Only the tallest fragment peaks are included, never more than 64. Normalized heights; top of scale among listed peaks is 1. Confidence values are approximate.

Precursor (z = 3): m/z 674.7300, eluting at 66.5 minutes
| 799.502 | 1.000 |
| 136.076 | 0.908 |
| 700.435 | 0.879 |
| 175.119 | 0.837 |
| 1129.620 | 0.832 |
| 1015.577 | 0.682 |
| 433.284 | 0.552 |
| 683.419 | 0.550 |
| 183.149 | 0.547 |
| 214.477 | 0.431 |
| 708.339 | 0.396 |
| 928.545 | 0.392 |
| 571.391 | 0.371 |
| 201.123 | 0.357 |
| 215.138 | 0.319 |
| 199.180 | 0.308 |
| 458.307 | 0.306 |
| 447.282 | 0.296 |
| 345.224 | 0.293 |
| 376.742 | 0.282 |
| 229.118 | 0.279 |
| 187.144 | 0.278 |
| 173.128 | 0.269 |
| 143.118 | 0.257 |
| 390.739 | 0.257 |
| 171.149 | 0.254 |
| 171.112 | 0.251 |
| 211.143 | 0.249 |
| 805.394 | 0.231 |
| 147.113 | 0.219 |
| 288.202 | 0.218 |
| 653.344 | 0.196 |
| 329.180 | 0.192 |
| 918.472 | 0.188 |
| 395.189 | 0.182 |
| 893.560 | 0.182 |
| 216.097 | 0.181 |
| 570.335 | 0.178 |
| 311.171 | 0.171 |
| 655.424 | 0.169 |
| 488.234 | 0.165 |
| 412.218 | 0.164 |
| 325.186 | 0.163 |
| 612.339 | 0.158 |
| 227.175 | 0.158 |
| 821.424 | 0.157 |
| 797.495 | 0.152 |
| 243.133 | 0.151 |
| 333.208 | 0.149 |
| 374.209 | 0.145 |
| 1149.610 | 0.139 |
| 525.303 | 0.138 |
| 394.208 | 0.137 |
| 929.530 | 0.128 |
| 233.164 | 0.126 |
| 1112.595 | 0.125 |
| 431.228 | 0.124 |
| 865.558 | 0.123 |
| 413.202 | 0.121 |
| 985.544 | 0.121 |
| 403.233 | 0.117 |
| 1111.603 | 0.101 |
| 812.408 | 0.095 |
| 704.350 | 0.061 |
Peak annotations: [(175.119, "y1 +R"), (288.202, "y2 +I"), (345.224, "y3 +G"), (458.307, "y4 +L"), (571.391, "y5 +I"), (700.435, "y6 +E"), (799.502, "y7 +V"), (928.545, "y8 +E"), (1015.577, "y9 +S"), (1129.620, "y10 +N"), (229.118, "b2 +VE"), (570.335, "b5 +RGK"), (683.419, "b6 +L"), (390.739, "b7²⁺ +P"), (893.560, "b8 +I"), (447.282, "b8²⁺"), (612.339, "b11²⁺ +NSE"), (1111.603, "y10-H2O"), (1112.595, "y10-NH3"), (333.208, "b6-H2O²⁺"), (201.123, "a2"), (655.424, "a6"), (865.558, "a8"), (143.118, "internal LG-CO"), (171.112, "internal LG"), (183.149, "internal LP-CO"), (199.180, "internal IL-CO"), (211.143, "internal LP"), (215.138, "internal EI-CO"), (227.175, "internal IL"), (243.133, "internal EI"), (325.186, "internal PIN"), (412.218, "internal PINS")]
Possible peptides: {"VERGKLPINSEVEILGIR": "99%"}
Modifications: none
Calculated mass: 2021.1633 Da
Backbone bonds with an ion: 14 of 17
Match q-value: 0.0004
Observed mass: 2021.168 Da

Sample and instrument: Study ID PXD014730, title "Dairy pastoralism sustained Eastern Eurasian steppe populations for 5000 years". Conditions of this sample: organism: Homo sapiens (ancient); material: dental calculus; extract: demineralized, SP3 protein extraction. Protease for the digest: trypsin. Measurements were performed with Q Exactive as the instrument.